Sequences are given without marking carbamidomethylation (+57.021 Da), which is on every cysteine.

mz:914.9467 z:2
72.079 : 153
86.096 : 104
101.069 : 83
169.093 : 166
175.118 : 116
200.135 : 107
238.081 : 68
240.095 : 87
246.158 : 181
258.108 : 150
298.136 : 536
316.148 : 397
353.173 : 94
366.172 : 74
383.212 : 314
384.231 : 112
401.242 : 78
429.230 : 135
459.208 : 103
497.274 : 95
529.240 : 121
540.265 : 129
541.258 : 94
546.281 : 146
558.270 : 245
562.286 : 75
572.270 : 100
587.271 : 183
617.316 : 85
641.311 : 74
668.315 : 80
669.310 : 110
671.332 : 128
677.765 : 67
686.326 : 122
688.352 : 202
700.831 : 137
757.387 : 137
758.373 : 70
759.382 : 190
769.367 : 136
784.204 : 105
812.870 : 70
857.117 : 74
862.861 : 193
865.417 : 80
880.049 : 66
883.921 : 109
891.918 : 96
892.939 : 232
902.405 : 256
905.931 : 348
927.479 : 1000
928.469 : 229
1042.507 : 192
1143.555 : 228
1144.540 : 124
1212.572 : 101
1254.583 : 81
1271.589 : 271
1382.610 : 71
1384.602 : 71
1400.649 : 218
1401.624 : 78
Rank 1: VSEIEQTDPAAAAYHAR (prob. 99%)
PTMs: none | Theoretical neutral mass: 1827.8751 Da | Mass error: +2.0 ppm | Intensity explained: 70% | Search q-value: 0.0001
Identified fragments:
mz,ion
72.08,immonium V
86.10,immonium L/I
101.07,immonium Q
175.12,y1
240.10,int EQ-H2O
246.16,y2
258.11,int EQ
298.14,b3-H2O
316.15,b3
383.21,y3
429.23,b4
459.21,int SEIE
540.27,b5-H2O
546.28,y4
558.27,b5
572.27,y11^2
617.32,y5
668.32,b6-H2O
669.31,b6-NH3
671.33,y6-NH3
686.33,b6
688.35,y6
700.83,y13^2
757.39,y14^2
759.38,y7
769.37,b7-H2O
865.42,y16^2
902.41,b8
905.93,prec-H2O^2
927.48,y9
1042.51,y10
1143.56,y11
1212.57,b12
1254.58,y12-NH3
1271.59,y12
1400.65,y13

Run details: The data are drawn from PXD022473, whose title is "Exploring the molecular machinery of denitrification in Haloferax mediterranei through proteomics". The sample was prepared from Haloferax mediterranei ATCC 33500. Sample details: strain: R-4 (ATCC 33500); material: membrane fraction (detergent micelles); genotype: wild type; treatment: anaerobic with 50 mM nitrate (denitrifying); time: 6 days anaerobic incubation; medium: 20% salt water with 0.5% yeast extract; extract: Triton X-100 solubilised membrane proteins; method: reversed-phase peptide LC, positive ESI QTOF, Auto MS/MS. The digest was prepared with trypsin. Fragmentation by CID.